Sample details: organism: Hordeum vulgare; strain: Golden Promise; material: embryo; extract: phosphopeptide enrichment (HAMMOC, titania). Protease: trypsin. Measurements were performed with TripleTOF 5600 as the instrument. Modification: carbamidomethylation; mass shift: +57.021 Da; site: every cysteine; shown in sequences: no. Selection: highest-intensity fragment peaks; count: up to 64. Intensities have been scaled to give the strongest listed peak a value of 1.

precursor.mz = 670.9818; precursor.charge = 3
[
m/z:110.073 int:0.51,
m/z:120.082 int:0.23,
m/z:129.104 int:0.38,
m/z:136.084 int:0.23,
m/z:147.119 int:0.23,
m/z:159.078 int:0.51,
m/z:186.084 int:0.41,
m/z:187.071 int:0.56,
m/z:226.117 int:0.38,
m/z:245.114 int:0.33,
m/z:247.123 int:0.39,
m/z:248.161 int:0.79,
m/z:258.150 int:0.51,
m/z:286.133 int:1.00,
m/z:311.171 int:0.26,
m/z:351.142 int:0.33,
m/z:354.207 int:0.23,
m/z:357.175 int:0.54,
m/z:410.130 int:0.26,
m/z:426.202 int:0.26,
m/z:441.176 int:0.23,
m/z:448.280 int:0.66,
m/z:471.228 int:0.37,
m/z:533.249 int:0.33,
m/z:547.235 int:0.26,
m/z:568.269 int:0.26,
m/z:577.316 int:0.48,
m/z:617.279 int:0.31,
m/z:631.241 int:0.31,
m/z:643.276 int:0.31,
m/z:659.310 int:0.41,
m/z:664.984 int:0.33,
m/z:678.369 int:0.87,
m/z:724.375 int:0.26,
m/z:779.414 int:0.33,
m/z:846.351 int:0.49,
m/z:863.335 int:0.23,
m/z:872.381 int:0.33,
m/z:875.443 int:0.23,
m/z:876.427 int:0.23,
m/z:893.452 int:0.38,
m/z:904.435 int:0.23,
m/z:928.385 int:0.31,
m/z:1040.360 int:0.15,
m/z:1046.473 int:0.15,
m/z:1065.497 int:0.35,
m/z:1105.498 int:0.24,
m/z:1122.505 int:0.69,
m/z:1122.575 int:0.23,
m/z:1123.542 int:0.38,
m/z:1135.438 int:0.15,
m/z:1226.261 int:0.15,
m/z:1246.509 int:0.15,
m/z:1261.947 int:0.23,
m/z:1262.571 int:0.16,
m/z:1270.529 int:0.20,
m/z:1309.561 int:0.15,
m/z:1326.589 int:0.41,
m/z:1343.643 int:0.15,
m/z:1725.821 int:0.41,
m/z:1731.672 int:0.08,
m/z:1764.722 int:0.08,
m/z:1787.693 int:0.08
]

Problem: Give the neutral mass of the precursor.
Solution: 2009.924 Da. Working: subtract the proton mass 1.00728 from the m/z, then multiply by 3.

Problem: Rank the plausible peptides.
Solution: DAVANTLGM[Oxidation]GGDNTTETVTK
Confidence in the match: 0.99

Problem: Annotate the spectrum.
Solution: [(678.369, "y6"), (248.161, "y2"), (448.280, "y4"), (187.071, "b2"), (357.175, "b4"), (159.078, "a2"), (577.316, "y5"), (1725.821, "y17"), (1326.589, "y13"), (893.452, "y8"), (471.228, "b5"), (1065.497, "y10"), (872.381, "b9-NH3"), (533.249, "y10^2"), (664.984, "prec-H2O^3"), (779.414, "y7"), (724.375, "b8-H2O"), (1105.498, "y11-NH3"), (875.443, "y8-H2O"), (876.427, "y8-NH3"), (904.435, "y18-NH3^2"), (1309.561, "y13-NH3")]

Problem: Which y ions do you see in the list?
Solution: y2, y4, y5, y6, y7, y8, y10, y13 and y17.